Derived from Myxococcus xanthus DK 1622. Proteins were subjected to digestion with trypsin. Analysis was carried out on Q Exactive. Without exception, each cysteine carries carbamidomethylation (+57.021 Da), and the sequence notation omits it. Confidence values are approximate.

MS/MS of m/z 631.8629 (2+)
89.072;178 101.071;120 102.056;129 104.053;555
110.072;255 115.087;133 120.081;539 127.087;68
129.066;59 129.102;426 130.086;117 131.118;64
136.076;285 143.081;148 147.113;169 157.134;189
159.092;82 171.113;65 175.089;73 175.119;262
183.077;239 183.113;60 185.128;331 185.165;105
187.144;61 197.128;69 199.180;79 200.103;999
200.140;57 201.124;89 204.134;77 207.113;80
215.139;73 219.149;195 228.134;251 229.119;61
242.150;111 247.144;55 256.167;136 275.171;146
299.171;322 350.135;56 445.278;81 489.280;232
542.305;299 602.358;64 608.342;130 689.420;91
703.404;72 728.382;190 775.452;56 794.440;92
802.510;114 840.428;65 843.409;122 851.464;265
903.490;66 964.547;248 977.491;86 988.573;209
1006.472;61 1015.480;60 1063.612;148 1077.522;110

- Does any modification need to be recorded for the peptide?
  None to report.

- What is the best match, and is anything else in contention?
  AQVLGSVYGIAGK
Confidence: strong, 90%

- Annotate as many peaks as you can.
  b2	200.10
y1-H2O	129.10
b3	299.17
Y immonium	136.08
y9	851.46
y10	964.55
b2-NH3	183.08
y1	147.11
y11	1063.61
y3	275.17
y6	608.34
Q immonium	101.07
y1-NH3	130.09
int. GIA	242.15
y8	794.44
y5	445.28
y2	204.13

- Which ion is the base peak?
  At m/z 200.103: b2, corresponding to the first 2 residues (AQ), charge 1+.